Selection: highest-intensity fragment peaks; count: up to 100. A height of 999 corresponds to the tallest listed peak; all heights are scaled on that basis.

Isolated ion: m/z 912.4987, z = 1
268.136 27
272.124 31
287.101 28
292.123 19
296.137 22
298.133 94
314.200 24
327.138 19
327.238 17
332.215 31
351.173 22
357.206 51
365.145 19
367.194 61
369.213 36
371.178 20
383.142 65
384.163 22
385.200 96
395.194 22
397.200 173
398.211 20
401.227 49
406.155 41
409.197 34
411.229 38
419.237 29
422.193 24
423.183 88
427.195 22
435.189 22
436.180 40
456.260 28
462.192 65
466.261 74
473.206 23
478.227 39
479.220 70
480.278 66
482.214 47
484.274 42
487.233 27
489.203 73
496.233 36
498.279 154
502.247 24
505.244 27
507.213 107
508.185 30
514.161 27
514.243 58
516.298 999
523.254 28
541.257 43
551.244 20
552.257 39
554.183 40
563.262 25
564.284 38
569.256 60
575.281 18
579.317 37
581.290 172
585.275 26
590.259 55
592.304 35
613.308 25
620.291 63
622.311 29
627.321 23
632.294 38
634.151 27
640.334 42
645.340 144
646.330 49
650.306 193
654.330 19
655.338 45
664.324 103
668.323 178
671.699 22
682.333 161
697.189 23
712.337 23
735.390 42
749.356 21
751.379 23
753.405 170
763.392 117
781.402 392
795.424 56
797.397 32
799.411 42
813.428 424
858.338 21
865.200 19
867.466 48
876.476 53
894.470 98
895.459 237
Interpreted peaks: 272.124 = PSS internal | 298.133 = PAE internal | 314.200 = y_3-H2O | 332.215 = y_3 | 369.213 = a_4 | 385.200 = PSSL internal | 395.194 = PAEP internal | 397.200 = b_4 | 482.214 = PAEPS internal | 516.298 = y_5 | 569.256 = PAEPSS internal | 581.290 = b_6 | 645.340 = y_6 | 650.306 = b_7-H2O | 668.323 = b_7 | 753.405 = a_8 | 763.392 = b_8-H2O | 781.402 = b_8 | 795.424 = y_8-H2O | 813.428 = y_8
Call: VPAEPSSLL [99%]
Mods: none | Molecular formula: C41H69N9O14 | Error: -5.5 ppm | Cleavages seen: 6 of 8 | Observed mass: 911.491 Da | Order not fixed by the main ion series: P2-A3, P5-S6

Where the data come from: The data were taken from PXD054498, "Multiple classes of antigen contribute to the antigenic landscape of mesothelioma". The material is from Homo sapiens. Sample details: material: pleural effusion cells; clinical group: epithelioid malignant pleural mesothelioma; extract: HLA class I peptides (W6/32 immunoprecipitation). Was there a digestion step? No, the peptides were measured without protease treatment. Acquisition was done on Bruker Daltonics timsTOF series.